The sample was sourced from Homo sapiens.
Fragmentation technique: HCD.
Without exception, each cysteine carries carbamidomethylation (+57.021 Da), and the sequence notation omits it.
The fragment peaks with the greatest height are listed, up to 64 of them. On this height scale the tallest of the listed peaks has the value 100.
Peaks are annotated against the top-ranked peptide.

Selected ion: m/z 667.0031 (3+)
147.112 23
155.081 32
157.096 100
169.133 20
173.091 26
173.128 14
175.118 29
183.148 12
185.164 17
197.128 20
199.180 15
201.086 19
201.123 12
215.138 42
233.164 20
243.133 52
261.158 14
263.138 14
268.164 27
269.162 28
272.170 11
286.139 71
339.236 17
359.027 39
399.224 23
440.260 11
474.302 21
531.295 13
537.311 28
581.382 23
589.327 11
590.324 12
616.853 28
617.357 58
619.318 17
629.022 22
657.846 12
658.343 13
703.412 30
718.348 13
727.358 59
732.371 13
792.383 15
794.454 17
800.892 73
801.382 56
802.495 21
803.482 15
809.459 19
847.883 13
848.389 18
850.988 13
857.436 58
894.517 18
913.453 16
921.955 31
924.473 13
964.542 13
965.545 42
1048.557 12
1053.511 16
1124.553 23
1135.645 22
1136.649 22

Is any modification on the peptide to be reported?
Yes, it has carbamylation on the N-terminus.

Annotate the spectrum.
147.112 y(1); 924.473 y(7); 1053.511 y(8); 1124.553 y(9); 619.318 y(10) 2+; 727.358 y(12) 2+; 800.892 y(13) 2+; 857.436 y(14) 2+; 921.955 y(15) 2+; 157.096 b(1); 286.139 b(2); 399.224 b(3); 718.348 y(12)-H2O 2+; 792.383 y(13)-NH3 2+

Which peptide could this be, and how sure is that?
(carb)-LELFSELAEDKENYKK, probability 99%

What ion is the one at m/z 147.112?
For m/z 147.112, the assignment is y(1): the last residue (K), charge 1+.

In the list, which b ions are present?
b1, b2 and b3.

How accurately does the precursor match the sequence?
The theoretical value, m/z 667.0055, yields a relative error of -3.6 ppm.